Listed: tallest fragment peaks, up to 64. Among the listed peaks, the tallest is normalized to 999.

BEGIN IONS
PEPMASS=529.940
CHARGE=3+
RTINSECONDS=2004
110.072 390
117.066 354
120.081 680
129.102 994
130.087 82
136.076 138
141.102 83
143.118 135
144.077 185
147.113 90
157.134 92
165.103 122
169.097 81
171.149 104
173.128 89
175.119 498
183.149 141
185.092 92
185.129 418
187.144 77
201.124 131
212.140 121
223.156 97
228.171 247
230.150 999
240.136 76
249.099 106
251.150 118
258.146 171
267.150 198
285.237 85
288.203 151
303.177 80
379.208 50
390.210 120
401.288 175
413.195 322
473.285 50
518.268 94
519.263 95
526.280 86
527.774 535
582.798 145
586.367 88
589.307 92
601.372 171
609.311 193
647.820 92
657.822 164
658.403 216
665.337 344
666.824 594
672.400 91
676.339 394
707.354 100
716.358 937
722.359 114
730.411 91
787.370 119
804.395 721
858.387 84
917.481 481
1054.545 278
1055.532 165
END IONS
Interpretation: (cam)-VVDRDSEEAEIIR - 85%
Modified residues: carbamidomethylation on the N-terminus
Chemical formula: C65H110N20O26
Backbone bonds with an ion: 8 of 12
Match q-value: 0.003
Measured neutral mass: 1586.798 Da
Order taken from the database: R4-E7, A9-E10
Ion assignments:
a(1): 129.10
y(12)^2: 716.36
y(11)^2: 666.82
y(1): 175.12
a(2): 228.17
y(10)^2: 609.31
y(3): 401.29
y(5): 601.37
y(11)-H2O^2: 657.82
y(2): 288.20
b(12)^2: 707.35
y(6): 730.41

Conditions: Sample: Homo sapiens. Sample details: strain: THP-1; material: nuclear lysate; treatment: anti-QKI5 immunoprecipitation. Proteins were proteolysed with trypsin. Recorded with HCD fragmentation (instrument: Q Exactive).